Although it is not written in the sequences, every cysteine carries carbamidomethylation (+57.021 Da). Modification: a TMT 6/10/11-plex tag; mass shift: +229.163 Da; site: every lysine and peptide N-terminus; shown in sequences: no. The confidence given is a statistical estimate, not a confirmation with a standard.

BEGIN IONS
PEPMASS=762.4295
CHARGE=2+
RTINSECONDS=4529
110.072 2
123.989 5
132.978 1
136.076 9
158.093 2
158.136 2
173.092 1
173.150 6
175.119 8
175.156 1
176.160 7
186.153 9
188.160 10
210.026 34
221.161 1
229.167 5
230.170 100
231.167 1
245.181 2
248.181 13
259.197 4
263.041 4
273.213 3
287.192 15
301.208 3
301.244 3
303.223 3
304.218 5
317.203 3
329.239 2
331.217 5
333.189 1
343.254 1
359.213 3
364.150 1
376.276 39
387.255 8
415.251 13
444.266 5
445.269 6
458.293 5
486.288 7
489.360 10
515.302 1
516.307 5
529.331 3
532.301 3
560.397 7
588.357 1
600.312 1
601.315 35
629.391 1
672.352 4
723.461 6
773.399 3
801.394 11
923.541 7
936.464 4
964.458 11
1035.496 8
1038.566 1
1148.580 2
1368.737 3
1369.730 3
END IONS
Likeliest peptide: GQADAEYAIK
How sure: 99%
Also possible: none
Calculated mass: 1522.8397 Da | Mass error: +3.1 ppm
Marked peaks: 136.076 (Y immonium); 230.170 (tag ion); 259.197 (a1); 287.192 (b1); 364.150 (int AEY); 376.276 (y1); 387.255 (a2); 415.251 (b2); 458.293 (a3); 486.288 (b3); 489.360 (y2); 560.397 (y3); 601.315 (b4); 672.352 (b5); 723.461 (y4); 773.399 (a6); 801.394 (b6); 923.541 (y6); 936.464 (a7); 964.458 (b7); 1035.496 (b8); 1038.566 (y7); 1148.580 (b9)

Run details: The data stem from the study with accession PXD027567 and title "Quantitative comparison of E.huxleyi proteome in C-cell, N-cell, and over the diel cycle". In terms of species, the sample is from Emiliania huxleyi. For digestion, trypsin was used. The instrument was Q Exactive HF, and the fragmentation method was HCD.